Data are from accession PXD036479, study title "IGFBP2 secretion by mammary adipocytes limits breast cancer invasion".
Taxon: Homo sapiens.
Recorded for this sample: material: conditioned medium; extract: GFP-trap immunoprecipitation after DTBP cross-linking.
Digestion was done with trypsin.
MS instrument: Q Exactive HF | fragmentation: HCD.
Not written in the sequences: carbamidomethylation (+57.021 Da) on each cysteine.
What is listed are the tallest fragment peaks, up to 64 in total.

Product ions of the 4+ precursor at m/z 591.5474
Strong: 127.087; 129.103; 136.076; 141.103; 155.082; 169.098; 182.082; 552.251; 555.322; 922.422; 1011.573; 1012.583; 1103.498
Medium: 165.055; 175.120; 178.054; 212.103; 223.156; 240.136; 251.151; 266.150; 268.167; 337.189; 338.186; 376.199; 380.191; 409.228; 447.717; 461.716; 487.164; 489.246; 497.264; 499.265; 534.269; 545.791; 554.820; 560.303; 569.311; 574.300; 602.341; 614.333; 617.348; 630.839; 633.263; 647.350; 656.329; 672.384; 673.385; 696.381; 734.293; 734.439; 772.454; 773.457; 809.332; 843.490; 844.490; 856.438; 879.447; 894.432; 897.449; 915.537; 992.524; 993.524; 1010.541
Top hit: GPLEHLYSLHIPNCDKHGLY
ID confidence: 0.99
Lower-ranked matches: -
Monoisotopic mass: 2362.1528 Da; Mass error: +3.2 ppm; Explained intensity: 32%; Bond coverage: 12 of 19; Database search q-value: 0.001; Protein match: Insulin-like growth factor-binding protein 2 (IGFBP2, P18065); Residues: 248-267; Cleavage: one end was not made by the enzyme; Residues whose order the peaks leave open: G1-P2, Y7-S8, P12-D15, H17-L19
Peak identities: 127.087 is a2+; 136.076 is imm Y; 155.082 is b2+; 182.082 is y1+; 268.167 is b3+; 338.186 is internal SLH; 487.164 is internal PNCD; 489.246 is y4+; 534.269 is b5+; 552.251 is y9++; 574.300 is b10++; 617.348 is y5+; 630.839 is b11++; 647.350 is b6+; 656.329 is y16+++; 879.447 is b8-H2O+; 897.449 is b8+; 992.524 is b9-H2O+; 993.524 is b9-H2O+ isotope; 1010.541 is b9+; 1103.498 is y9+